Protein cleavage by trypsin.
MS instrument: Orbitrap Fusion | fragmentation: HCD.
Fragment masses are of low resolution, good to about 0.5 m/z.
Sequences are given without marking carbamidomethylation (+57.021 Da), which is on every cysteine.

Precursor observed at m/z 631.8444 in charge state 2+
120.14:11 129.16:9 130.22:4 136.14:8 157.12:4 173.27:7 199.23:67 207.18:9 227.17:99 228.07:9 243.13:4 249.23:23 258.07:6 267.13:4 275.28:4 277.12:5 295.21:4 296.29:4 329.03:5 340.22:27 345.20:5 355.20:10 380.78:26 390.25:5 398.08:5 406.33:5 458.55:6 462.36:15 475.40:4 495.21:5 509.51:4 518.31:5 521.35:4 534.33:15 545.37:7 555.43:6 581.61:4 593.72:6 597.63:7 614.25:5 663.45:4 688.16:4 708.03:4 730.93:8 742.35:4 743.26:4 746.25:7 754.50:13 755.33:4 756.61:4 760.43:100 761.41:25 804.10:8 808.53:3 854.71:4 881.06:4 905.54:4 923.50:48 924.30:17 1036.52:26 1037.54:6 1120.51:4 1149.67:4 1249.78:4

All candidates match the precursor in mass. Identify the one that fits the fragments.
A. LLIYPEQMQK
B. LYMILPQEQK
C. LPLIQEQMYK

Answer: A
Ion matches (b and y): 13 for A, 6 for B and 1 for C.

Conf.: very high, 99%
Marked peaks: 760.43 y6, 227.17 b2, 199.23 a2, 923.50 y7, 340.22 b3, 380.78 y6++, 1036.52 y8, 761.41 y6 isotope, 924.30 y7 isotope, 462.36 y7++, 534.33 y4, 129.16 y1-H2O, 136.14 imm(Y), 1037.54 y8 isotope, 406.33 y3, 1149.67 y9, 905.54 y7-H2O, 475.40 a4, 663.45 y5, 742.35 y6-H2O, 275.28 y2